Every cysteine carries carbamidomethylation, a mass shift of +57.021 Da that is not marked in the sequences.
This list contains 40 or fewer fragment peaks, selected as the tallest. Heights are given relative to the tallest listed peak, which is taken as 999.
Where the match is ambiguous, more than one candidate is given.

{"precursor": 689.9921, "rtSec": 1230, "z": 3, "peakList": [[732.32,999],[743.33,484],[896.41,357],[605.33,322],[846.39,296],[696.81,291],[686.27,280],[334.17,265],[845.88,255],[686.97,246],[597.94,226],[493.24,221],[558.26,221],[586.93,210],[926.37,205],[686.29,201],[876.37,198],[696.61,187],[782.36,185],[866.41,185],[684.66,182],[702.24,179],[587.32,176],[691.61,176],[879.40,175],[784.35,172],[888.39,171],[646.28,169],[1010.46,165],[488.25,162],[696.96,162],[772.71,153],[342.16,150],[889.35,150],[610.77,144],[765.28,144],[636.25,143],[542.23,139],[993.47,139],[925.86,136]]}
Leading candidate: YLTQVATGQPHEGSSYSSR (0.90)
Elemental formula: C88H134N26O32
Monoisotopic mass: 2066.9657 Da
Precursor mass error: -5.4 ppm
Matched intensity: 38%
Backbone bonds with an ion: 6 of 18
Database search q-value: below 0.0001
Source protein: Mediator of RNA polymerase II transcription subunit 11 (MED11, Q9P086)
Species: Homo sapiens
Identified fragments:
- b(4)-18, 488.25
- b(5)-18, 587.32
- y(17)(3+), 597.94
- b(5), 605.33
- y(12)(2+), 646.28
- y(13)(2+), 696.81
- y(14)(2+), 732.32
- y(7), 743.33
- y(16)(2+), 845.88
- y(17)(2+), 896.41

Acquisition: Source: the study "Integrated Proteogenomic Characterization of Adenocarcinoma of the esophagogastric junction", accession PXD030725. This one is from Homo sapiens. Conditions of this sample: material: esophagogastric junction tissue. Digested with trypsin. Instrument = autoflex.